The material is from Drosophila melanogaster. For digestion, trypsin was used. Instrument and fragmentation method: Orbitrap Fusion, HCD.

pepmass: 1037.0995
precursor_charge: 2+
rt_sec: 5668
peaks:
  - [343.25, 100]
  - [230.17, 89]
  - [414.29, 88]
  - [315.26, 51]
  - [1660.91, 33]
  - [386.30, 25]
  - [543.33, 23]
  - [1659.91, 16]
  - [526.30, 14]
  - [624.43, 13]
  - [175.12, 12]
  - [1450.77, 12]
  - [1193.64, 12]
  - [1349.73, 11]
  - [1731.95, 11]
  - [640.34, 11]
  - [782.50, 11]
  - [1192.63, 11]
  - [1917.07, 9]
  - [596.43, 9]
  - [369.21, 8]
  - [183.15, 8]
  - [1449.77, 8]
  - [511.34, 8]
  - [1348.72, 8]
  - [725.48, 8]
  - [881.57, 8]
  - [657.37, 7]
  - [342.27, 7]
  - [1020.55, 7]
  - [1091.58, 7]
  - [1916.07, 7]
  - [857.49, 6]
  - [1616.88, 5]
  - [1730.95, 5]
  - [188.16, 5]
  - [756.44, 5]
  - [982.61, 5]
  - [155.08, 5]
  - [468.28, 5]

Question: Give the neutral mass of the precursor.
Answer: Mass (neutral) 2072.184 Da, computed as (m/z − 1.00728) × 2.

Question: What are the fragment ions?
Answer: 175.12 -> y1; 543.33 -> y5; 657.37 -> y6; 756.44 -> y7; 857.49 -> y8; 1020.55 -> y9; 1091.58 -> y10; 1192.63 -> y11; 1348.72 -> y13; 1449.77 -> y14; 1659.91 -> y16; 1730.95 -> y17; 343.25 -> b1; 414.29 -> b2; 511.34 -> b3; 624.43 -> b4; 725.48 -> b5; 782.50 -> b6; 881.57 -> b7; 982.61 -> b8; 526.30 -> y5-NH3; 640.34 -> y6-NH3; 315.26 -> a1; 386.30 -> a2; 596.43 -> a4; 155.08 -> int PG; 369.21 -> int PITG; 468.28 -> int PITGV; 230.17 -> cleaved tag; 1193.64 -> y11 isotope; 1349.73 -> y13 isotope; 1450.77 -> y14 isotope

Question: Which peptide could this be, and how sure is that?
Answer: (+229.16)-LAPITGVTAYTVNPGITR
Confidence: 99%

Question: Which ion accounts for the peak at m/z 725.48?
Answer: m/z 725.48 is labelled b5, which refers to the first 5 residues (LAPIT), charge 1+.

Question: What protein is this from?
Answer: Alcohol dehydrogenase (Adh, P00334), residues 170 to 187 (not unique: other genes encoding it, 1).